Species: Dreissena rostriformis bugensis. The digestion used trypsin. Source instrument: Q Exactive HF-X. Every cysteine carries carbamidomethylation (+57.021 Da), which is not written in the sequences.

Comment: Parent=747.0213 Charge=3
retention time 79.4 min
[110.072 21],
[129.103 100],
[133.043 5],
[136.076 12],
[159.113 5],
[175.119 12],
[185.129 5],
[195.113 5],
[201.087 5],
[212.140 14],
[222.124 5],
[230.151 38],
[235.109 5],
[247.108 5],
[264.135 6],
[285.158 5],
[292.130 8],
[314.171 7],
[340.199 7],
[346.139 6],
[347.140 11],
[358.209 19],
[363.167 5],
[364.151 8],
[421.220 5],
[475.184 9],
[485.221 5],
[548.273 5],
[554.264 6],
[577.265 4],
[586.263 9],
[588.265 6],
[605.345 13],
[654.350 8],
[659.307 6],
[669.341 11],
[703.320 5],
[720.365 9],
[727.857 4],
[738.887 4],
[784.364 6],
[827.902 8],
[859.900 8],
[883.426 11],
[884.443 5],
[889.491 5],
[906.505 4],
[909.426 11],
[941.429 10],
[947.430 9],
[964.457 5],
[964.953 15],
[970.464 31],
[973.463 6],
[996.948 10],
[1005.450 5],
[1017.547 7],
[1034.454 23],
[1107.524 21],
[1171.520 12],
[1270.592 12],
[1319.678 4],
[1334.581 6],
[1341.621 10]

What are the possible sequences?
TKQYAELAYHSYDAIYM(+15.99)R [confident, 99%]

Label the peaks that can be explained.
175.119  y1
485.221  y3
669.341  y5
784.364  y6
947.430  y7
1034.454  y8
1171.520  y9
586.263  y9++
1334.581  y10
703.320  y11++
859.900  y14++
941.429  y15++
1005.450  y16++
230.151  b2
358.209  b3
421.220  y3-CH4SO
605.345  y5-CH4SO
720.365  y6-CH4SO
883.426  y7-CH4SO
970.464  y8-CH4SO
1107.524  y9-CH4SO
554.264  y9-CH4SO++
577.265  y9-H2O++
1270.592  y10-CH4SO
1341.621  y11-CH4SO
827.902  y14-CH4SO++
909.426  y15-CH4SO++
973.463  y16-CH4SO++
996.948  y16-NH3++
212.140  b2-H2O
340.199  b3-H2O
314.171  int AEL
346.139  int YAE-H2O
363.167  int QYA
364.151  int YAE
110.072  imm H
136.076  imm Y

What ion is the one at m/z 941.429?
m/z 941.429 represents y15++, namely the last 15 residues (YAELAYHSYDAIYMR), charge 2+.

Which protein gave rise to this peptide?
Uncharacterized protein (DPMN_088270, A0A9D4KTT1, Dreissena polymorpha), residues 38 to 55.